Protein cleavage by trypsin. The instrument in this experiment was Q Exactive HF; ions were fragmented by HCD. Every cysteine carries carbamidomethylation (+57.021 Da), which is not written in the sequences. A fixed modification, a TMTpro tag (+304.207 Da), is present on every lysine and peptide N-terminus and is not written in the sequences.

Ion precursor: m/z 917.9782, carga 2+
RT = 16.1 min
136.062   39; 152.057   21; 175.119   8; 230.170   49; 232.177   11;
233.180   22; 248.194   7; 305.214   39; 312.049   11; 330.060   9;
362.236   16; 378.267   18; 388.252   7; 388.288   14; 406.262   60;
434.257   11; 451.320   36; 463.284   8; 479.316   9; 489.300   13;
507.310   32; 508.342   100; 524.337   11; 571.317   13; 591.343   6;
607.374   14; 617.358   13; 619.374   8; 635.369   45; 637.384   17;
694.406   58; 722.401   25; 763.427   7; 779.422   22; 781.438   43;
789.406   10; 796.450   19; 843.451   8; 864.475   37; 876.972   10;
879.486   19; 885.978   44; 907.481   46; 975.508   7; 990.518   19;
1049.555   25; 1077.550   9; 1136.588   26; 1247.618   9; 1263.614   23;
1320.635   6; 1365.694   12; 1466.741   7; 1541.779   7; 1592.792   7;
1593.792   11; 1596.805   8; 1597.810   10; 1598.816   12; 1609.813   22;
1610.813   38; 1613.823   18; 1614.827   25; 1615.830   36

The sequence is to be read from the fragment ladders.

Precursor m/z = 917.9782, charge = 2+, neutral mass = 1833.942 Da.

In the y series, reading runs from the C-terminus and begins at water plus a proton (19.018):
y1 451.320: +432.302 = K(+304.21)
y2 508.342: +57.022 = G
y3 637.384: +129.042 = E
y4 694.406: +57.022 = G
y5 781.438: +87.032 = S
Whole peptide (MH+) minus the last y ion: 1053.51 = an unresolved gap

b series (read from the N-terminus; start 1.007, a proton):
b1 406.262: +405.255 = T with the terminal +304.21
b2 507.310: +101.048 = T
b3 635.369: +128.059 = Q
b4 722.401: +87.032 = S
b5 779.422: +57.021 = G
b6 907.481: +128.059 = Q

Across the two ladders, b 907.481 to the complement of y 781.438: 147.04 = M(+15.99)

The matched sequence, TTQSGQM(+15.99)SGEGK, has a theoretical mass of 1833.939 Da.

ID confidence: 0.99
Fragment annotation: 305.214 is whole tag | 378.267 is a1 | 406.262 is b1 | 451.320 is y1 | 479.316 is a2 | 489.300 is b2-H2O | 507.310 is b2 | 508.342 is y2 | 607.374 is a3 | 617.358 is b3-H2O | 619.374 is y3-H2O | 635.369 is b3 | 637.384 is y3 | 694.406 is y4 | 722.401 is b4 | 763.427 is y5-H2O | 779.422 is b5 | 781.438 is y5 | 864.475 is y6-CH4SO | 879.486 is a6 | 885.978 is p-CH4SO^2+ | 907.481 is b6 | 990.518 is b7-CH4SO | 1049.555 is y8-CH4SO | 1077.550 is b8-CH4SO | 1136.588 is y9-CH4SO | 1263.614 is b10-CH4SO | 1320.635 is b11-CH4SO | 1365.694 is y11-CH4SO